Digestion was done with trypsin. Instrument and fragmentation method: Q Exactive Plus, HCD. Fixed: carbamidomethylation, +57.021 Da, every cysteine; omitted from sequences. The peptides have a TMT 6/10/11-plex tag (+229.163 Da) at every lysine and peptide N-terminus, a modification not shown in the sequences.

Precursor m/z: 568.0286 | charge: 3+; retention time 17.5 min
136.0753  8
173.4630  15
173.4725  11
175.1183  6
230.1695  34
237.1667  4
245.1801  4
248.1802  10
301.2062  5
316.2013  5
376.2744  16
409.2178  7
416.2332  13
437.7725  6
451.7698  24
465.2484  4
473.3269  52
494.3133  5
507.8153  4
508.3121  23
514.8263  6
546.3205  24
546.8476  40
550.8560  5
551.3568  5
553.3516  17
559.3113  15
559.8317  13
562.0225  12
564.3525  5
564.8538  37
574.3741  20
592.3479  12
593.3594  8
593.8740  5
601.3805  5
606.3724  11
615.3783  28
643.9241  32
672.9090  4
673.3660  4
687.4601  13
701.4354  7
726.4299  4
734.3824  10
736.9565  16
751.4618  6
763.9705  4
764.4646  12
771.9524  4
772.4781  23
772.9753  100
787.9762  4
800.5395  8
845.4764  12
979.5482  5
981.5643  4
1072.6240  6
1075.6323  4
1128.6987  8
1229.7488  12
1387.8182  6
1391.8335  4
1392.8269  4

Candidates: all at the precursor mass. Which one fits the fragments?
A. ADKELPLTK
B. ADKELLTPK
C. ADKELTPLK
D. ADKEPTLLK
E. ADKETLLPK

B. b and y ions matched to peaks: 9 for A, 16 for B, 10 for C, 8 for D and 11 for E.

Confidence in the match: 99%
Peak labels: whole tag = 230.1695 | y2++ = 237.1667 | b1 = 301.2062 | y1 = 376.2744 | b2 = 416.2332 | b4++ = 451.7698 | y2 = 473.3269 | b5++ = 508.3121 | precursor-H2O+++ = 562.0225 | b6++ = 564.8538 | y3 = 574.3741 | b7-H2O++ = 606.3724 | b7++ = 615.3783 | y7++ = 643.9241 | y4 = 687.4601 | y8++ = 701.4354 | y5 = 800.5395 | b6 = 1128.6987 | b7 = 1229.7488